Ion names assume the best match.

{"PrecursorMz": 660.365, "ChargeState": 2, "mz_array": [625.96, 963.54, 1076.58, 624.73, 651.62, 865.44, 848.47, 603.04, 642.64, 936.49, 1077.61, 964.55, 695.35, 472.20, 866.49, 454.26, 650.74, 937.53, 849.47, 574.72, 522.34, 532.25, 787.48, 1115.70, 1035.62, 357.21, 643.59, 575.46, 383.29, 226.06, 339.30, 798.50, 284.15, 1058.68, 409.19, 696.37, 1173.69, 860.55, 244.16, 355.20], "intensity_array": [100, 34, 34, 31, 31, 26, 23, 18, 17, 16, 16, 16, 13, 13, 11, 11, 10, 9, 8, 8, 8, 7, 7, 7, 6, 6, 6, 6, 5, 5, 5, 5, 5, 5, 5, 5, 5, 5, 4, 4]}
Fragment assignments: 624.73 [y12++], 865.44 [y8], 848.47 [y8-NH3], 936.49 [y9], 695.35 [y6], 866.49 [y8 13C], 454.26 [b5], 650.74 [parent-H2O++], 937.53 [y9 13C], 849.47 [y8-NH3 13C], 574.72 [y11++], 532.25 [y5], 787.48 [b8], 1115.70 [b11], 1035.62 [y10], 383.29 [b4], 339.30 [y6-H2O++], 284.15 [b3], 696.37 [y6 13C], 355.20 [a4]
Candidate: AVLVAGLYDNVGK selected as M+1
Confidence: uncertain
Other possibilities: AVLVAGLYDN[Deamidated]VGK (outside chance)
The 1 Da shift has two readings: isotope or deamidation.

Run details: The study's record names Homo sapiens and Mus musculus. Recorded for this sample: method: CID, ion trap MS/MS peak list (MaxQuant). Proteins were cut into peptides with trypsin. Fragment tolerance: 0.5 m/z.